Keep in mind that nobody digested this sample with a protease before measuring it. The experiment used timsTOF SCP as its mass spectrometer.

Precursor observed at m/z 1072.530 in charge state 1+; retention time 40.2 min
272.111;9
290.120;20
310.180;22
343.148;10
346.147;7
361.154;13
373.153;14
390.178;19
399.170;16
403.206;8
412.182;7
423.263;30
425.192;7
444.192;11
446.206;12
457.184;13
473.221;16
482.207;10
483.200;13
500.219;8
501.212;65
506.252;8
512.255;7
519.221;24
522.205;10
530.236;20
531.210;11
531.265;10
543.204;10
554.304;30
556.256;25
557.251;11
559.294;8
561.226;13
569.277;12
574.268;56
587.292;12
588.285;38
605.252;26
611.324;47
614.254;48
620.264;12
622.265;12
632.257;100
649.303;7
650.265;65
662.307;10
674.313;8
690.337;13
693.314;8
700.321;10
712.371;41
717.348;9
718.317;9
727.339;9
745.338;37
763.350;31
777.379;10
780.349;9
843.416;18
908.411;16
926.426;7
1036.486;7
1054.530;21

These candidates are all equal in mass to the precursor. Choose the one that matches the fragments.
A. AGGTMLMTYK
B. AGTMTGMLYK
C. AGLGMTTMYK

Select B (AGTMTGMLYK). b and y ion matches: 5 for A, 11 for B and 4 for C.

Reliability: 99%
Identified fragments:
  272.111 int GTM-18
  290.120 int GTM
  310.180 y2
  361.154 b4
  403.206 int TGML
  423.263 y3
  444.192 b5-18
  501.212 b6-18
  519.221 b6
  554.304 y4
  611.324 y5
  622.265 a7
  632.257 b7-18
  650.265 b7
  712.371 y6
  745.338 b8-18
  763.350 b8
  843.416 y7
  908.411 b9-18
  926.426 b9
  1054.530 precursor-18